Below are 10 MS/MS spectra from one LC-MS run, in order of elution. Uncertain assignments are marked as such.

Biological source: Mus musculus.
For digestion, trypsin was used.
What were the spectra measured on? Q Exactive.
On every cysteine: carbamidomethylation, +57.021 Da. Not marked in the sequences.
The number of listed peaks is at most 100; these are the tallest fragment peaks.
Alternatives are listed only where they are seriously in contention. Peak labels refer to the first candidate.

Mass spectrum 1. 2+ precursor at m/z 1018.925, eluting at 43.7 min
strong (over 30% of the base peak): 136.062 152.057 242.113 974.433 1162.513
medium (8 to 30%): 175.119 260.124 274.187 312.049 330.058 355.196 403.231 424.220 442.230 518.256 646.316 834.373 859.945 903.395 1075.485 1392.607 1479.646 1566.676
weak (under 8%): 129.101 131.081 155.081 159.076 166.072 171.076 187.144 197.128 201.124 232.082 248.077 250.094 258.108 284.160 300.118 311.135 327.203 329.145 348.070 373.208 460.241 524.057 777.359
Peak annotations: y1 at 175.119; y2 at 274.187; y3 at 403.231; y4 at 518.256; y5 at 646.316; y7 at 834.373; b2 at 159.076; b3 at 260.124; b4 at 373.208; b5 at 460.241; b8 at 777.359; y8-H3PO4 at 903.395; y9-H3PO4 at 974.433; y10-H3PO4 at 1075.485; y13-H3PO4 at 1392.607; y14-H3PO4 at 1479.646; y15-H3PO4 at 1566.676; b3-H2O at 242.113; b4-H2O at 355.196; b5-H2O at 442.230; b13-H3PO4 at 1162.513; a2 at 131.081; int. LS at 201.124
Call: SATLSSTESTAS[+79.9663]GMQDEVR (0.99)
Calculated monoisotopic mass: 2035.8405 Da
Precursor neutral mass: 2035.835 Da

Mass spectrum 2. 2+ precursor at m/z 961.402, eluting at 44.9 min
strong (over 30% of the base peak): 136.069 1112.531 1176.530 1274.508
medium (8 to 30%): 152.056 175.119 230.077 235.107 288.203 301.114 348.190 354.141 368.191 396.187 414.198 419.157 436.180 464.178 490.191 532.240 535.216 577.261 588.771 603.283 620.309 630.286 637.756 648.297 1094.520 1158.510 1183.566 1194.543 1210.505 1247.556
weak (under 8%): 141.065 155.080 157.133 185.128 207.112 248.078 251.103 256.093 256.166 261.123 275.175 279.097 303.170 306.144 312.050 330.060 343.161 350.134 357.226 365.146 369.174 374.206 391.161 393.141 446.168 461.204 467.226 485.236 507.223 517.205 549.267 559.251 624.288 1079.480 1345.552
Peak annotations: y1 at 175.119; y2 at 288.203; y11 at 1274.508; y11^2+ at 637.756; y12 at 1345.552; b3 at 230.077; b4 at 393.141; b5 at 464.178; b6 at 577.261; b7 at 648.297; y3-H3PO4 at 357.226; y10-H3PO4 at 1079.480; y11-H3PO4 at 1176.530; y11-CH4SO at 1210.505; y11-H3PO4^2+ at 588.771; y12-H3PO4^2+ at 624.288; b5-H2O at 446.168; b6-H2O at 559.251; b7-H2O at 630.286; a4 at 365.146; a5 at 436.180; a6 at 549.267; int. ALA at 256.166; int. YAL at 348.190; int. DYA at 350.134
Call: GGDYALAPGSQSSEM[+15.9949]S[+79.9663]LR (0.65) or GGDYALAPGSQSS[+79.9663]EM[+15.9949]SLR (0.15) or GGDYALAPGSQS[+79.9663]SEM[+15.9949]SLR (0.15)
These differ only in where the modification sits.
Precursor neutral mass: 1920.789 Da

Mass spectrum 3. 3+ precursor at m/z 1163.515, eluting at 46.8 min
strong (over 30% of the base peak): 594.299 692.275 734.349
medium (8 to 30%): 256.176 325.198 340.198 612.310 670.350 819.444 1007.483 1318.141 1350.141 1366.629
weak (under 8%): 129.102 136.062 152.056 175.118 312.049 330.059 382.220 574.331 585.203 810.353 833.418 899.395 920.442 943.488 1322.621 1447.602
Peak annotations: y7 at 734.349; y8 at 833.418; y9 at 920.442; y10 at 1007.483; y13 at 1322.621; b2 at 256.176; b6 at 692.275; y1-H2O at 129.102; y7-CH4SO at 670.350; y10-CH4SO at 943.488; y27-H3PO4^2+ at 1350.141; b3-H3PO4 at 325.198; b4-H3PO4 at 382.220; b6-H3PO4 at 594.299; b8-H3PO4 at 819.444; b17-H3PO4^2+ at 899.395
Call: RVS[+79.9663]GPDPKPGSNCS[+79.9663]PAQSALSEVSSVPTNGM[+15.9949]AK (0.70) or RVS[+79.9663]GPDPKPGS[+79.9663]NCSPAQSALSEVSSVPTNGM[+15.9949]AK (0.15) or something else (0.15)
These differ only in where the modification sits.
Precursor neutral mass: 3487.523 Da

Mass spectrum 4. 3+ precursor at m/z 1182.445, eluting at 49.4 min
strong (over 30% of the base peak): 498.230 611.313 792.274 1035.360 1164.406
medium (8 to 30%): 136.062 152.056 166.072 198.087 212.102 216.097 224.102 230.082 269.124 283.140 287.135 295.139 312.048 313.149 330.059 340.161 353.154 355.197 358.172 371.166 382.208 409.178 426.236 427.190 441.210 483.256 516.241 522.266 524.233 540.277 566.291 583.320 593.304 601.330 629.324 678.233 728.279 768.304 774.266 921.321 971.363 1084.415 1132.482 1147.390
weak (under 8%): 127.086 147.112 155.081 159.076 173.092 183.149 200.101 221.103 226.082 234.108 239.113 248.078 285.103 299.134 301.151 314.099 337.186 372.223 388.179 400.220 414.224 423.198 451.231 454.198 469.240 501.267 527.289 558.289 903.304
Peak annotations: y2 at 234.108; y3 at 371.166; y5 at 678.233; y6 at 792.274; y7 at 921.321; y8 at 1035.360; y9 at 1164.406; b3 at 216.097; b4 at 287.135; b5 at 358.172; b7 at 516.241; b8 at 629.324; y3-H2O at 353.154; y6-CH4SO at 728.279; y6-H2O at 774.266; y7-H2O at 903.304; y8-CH4SO at 971.363; b3-H2O at 198.087; b4-H2O at 269.124; b5-H2O at 340.161; b6-H2O at 441.210; b7-H2O at 498.230; b8-H2O at 611.313; a8 at 601.330; int. AT-H2O at 155.081; int. AS at 159.076; int. AT at 173.092; int. HT-H2O at 221.103; int. HT at 239.113; int. M[+15.9949]H at 285.103; int. ASAA at 301.151
Call: GASAATGIPLES[+79.9663]DEDSNDNDNDLENENCM[+15.9949]HTN (0.50) or GASAATGIPLESDEDS[+79.9663]NDNDNDLENENCM[+15.9949]HTN (0.35)
These differ only in where the modification sits.
Precursor neutral mass: 3544.313 Da

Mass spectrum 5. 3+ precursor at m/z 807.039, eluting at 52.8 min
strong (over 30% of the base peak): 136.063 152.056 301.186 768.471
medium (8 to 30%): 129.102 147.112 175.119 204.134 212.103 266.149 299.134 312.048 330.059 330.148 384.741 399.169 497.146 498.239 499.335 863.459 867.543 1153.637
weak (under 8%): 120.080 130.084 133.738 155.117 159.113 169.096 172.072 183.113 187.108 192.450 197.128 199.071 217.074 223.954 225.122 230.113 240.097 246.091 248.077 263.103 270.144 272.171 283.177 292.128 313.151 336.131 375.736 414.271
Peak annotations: y1 at 175.119; y4 at 499.335; y7 at 768.471; y7^2+ at 384.741; y8 at 867.543; y11 at 1153.637; y17^2+ at 863.459; y7-H2O^2+ at 375.736; b2-H3PO4 at 183.113; b3-H3PO4 at 330.148; b4-H3PO4 at 497.146; int. PAT at 270.144
Call: S[+79.9663]LM[+15.9949]S[+79.9663]VSGIESVNGDVPATPVKR (0.85) or something else (0.15)
Calculated monoisotopic mass: 2418.0903 Da
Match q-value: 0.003
Precursor neutral mass: 2418.095 Da

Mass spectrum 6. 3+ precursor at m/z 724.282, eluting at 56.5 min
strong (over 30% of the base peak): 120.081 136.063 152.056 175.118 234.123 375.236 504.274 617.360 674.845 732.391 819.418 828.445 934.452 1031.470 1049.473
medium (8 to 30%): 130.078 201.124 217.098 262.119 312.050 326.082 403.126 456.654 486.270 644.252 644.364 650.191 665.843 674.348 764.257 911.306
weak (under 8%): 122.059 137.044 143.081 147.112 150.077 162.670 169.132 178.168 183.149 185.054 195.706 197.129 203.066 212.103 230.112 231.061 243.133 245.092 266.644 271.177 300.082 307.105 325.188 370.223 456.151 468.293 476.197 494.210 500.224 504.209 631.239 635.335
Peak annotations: y1 at 175.118; y3 at 375.236; y4 at 504.274; y5 at 617.360; y6 at 732.391; y7 at 819.418; y8 at 934.452; y9 at 1049.473; b2 at 262.119; y2-NH3 at 271.177; y4-H2O at 486.270; y9-H2O at 1031.470; b2-NH3 at 245.092; b8-H3PO4 at 911.306; a2 at 234.123; int. DS-H2O at 185.054; int. SL at 201.124; int. DS at 203.066; int. DD at 231.061; int. EL at 243.133; immonium F at 120.081
Call: NFS[+79.9663]CGSM[+15.9949]ELDDSDLESLR (0.55) or NFSCGS[+79.9663]M[+15.9949]ELDDSDLESLR (0.45)
These differ only in where the modification sits.
Precursor neutral mass: 2169.824 Da

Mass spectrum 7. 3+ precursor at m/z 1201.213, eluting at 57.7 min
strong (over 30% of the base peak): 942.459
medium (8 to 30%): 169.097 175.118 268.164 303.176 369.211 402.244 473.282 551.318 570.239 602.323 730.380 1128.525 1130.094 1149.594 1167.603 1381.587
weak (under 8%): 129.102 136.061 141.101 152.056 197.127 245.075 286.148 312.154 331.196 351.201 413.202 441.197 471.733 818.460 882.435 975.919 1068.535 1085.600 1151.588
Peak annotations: y1 at 175.118; y2 at 303.176; y3 at 402.244; y4 at 473.282; y5 at 602.323; y6 at 730.380; y8 at 942.459; y8^2+ at 471.733; y10 at 1128.525; b6 at 551.318; b11 at 1068.535; b12 at 1167.603; y2-NH3 at 286.148; b9-H2O at 882.435; b12-H2O at 1149.594; int. PA-CO at 141.101; int. PA at 169.097; int. VP at 197.127; int. DE at 245.075; int. PAV at 268.164; int. PVD at 312.154; int. TPAV at 369.211; int. PVDE at 441.197; int. PVDEE at 570.239
Call: GPSPLVTM[+15.9949]TPAVPAVT[+79.9663]PVDEESSDGEPDQEAVQR (0.30) or GPSPLVTM[+15.9949]TPAVPAVTPVDEES[+79.9663]SDGEPDQEAVQR (0.30) or GPSPLVTM[+15.9949]TPAVPAVTPVDEESS[+79.9663]DGEPDQEAVQR (0.25)
These differ only in where the modification sits.
Precursor neutral mass: 3600.617 Da

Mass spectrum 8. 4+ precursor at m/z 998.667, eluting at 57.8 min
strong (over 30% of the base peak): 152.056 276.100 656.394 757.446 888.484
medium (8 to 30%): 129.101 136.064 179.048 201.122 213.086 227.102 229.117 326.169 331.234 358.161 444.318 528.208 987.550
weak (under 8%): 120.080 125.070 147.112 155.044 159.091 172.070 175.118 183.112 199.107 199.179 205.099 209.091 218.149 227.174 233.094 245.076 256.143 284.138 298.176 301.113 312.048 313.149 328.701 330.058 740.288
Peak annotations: y1 at 147.112; y2 at 218.149; y3 at 331.234; y4 at 444.318; y6 at 656.394; y6^2+ at 328.701; y7 at 757.446; y8 at 888.484; y9 at 987.550; b2 at 229.117; b3 at 358.161; y1-H2O at 129.101; a2 at 201.122; int. GN at 172.070; int. TP at 199.107; int. IL-CO at 199.179; int. MT-CO at 205.099; int. EP-H2O at 209.091; int. PD at 213.086; int. EP at 227.102; int. IL at 227.174; int. MT at 233.094; int. DE at 245.076; int. EGN at 301.113; int. PDI at 326.169
Call: IDEPNT[+79.9663]PYHNM[+15.9949]IGDDEDAYSDSEGNEVMTPDILAK (0.60) or IDEPNTPYHNM[+15.9949]IGDDEDAYSDS[+79.9663]EGNEVMTPDILAK (0.15) or IDEPNTPYHNM[+15.9949]IGDDEDAYS[+79.9663]DSEGNEVMTPDILAK (0.10) or something else (0.15)
These differ only in where the modification sits.
Precursor neutral mass: 3990.639 Da

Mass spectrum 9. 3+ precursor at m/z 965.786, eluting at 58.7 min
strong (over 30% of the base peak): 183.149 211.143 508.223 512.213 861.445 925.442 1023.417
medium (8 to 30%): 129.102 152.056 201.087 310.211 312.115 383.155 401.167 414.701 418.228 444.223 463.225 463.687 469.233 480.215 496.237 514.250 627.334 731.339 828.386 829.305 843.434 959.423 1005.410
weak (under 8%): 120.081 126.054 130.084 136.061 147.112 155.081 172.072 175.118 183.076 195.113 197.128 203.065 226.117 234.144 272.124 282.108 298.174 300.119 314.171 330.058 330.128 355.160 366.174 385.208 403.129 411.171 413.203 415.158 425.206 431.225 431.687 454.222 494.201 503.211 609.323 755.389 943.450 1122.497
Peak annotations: y1 at 147.112; y2 at 234.144; y4 at 418.228; y7 at 829.305; y7^2+ at 415.158; y8^2+ at 463.687; y9 at 1023.417; y9^2+ at 512.213; y10 at 1122.497; y17^2+ at 925.442; b2 at 201.087; b3 at 330.128; b4 at 401.167; b5 at 514.250; b6 at 627.334; b7 at 755.389; y1-H2O at 129.102; y1-NH3 at 130.084; y7-H3PO4 at 731.339; y7-H3PO4^2+ at 366.174; y8-H3PO4 at 828.386; y8-H3PO4^2+ at 414.701; y8-CH4SO^2+ at 431.687; y9-CH4SO at 959.423; y9-H2O at 1005.410; y9-H3PO4^2+ at 463.225; y9-CH4SO^2+ at 480.215; y9-H2O^2+ at 503.211; b2-H2O at 183.076; b3-H2O at 312.115; b4-H2O at 383.155; b5-H2O at 496.237; b6-H2O at 609.323; int. PI-CO at 183.149; int. PP at 195.113; int. VP at 197.128; int. DS at 203.065; int. PI at 211.143; int. AEA at 272.124; int. DSP-H2O at 282.108; int. SPI at 298.174; int. DSP at 300.119; int. PIV at 310.211; int. EAL at 314.171; int. AEAL at 385.208; int. DSPI at 413.203
Call: EAEALLQSM[+15.9949]GLTTDSPIVPPPM[+15.9949]S[+79.9663]PSSK (0.85) or EAEALLQSMGLTTDSP[+15.9949]IVPPPM[+15.9949]S[+79.9663]PSSK (0.10)
These differ only in where the modification sits.
Calculated monoisotopic mass: 2894.3330 Da
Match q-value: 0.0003
Precursor neutral mass: 2894.336 Da

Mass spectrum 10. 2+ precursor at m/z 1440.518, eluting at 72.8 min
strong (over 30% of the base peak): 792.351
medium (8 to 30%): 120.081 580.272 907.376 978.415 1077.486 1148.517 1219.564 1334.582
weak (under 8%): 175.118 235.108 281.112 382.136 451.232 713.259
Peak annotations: y1 at 175.118; y3 at 451.232; y4 at 580.272; y6 at 792.351; y7 at 907.376; y8 at 978.415; y9 at 1077.486; y10 at 1148.517; y11 at 1219.564; y12 at 1334.582; a2 at 235.108; immonium F at 120.081
Call: DFSS[+79.9663]QDS[+79.9663]FDDELDAAVADPDEFER (0.30) or DFS[+79.9663]SQDS[+79.9663]FDDELDAAVADPDEFER (0.30) or DFS[+79.9663]S[+79.9663]QDSFDDELDAAVADPDEFER (0.30)
These differ only in where the modification sits.
Precursor neutral mass: 2879.021 Da